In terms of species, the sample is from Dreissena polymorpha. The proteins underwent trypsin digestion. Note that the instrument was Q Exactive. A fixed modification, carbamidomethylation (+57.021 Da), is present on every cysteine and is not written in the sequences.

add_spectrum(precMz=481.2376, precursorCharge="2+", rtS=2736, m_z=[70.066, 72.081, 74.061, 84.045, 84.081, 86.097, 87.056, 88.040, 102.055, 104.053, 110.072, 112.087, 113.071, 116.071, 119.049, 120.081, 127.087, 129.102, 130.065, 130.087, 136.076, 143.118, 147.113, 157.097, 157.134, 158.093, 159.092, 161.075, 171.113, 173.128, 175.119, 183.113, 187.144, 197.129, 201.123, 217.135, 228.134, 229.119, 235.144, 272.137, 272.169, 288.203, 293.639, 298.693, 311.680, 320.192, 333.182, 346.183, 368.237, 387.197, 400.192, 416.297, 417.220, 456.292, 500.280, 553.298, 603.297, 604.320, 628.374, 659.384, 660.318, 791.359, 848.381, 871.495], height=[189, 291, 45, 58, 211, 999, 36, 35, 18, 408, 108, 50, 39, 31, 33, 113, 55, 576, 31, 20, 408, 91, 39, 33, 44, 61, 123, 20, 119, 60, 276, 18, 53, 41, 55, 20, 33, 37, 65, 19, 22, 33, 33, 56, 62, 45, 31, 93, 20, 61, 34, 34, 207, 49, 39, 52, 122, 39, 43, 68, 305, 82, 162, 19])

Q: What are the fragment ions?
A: 175.119 = y(1) | 346.183 = y(3) | 417.220 = y(4) | 603.297 = y(5) | 660.318 = y(6) | 791.359 = y(7) | 848.381 = y(8) | 171.113 = b(2) | 158.093 = y(1)-NH3 | 272.137 = y(2)-NH3 | 400.192 = y(4)-NH3 | 293.639 = y(5)-NH3^2+ | 143.118 = a(2) | 86.097 = Imm-L/I | 87.056 = Imm-N | 104.053 = Imm-M | 112.087 = Imm-R-NH3 | 159.092 = Imm-W

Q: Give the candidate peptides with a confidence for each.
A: LGMGWAGNR
Estimated confidence: near certain, 99%

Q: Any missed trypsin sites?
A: Zero missed sites.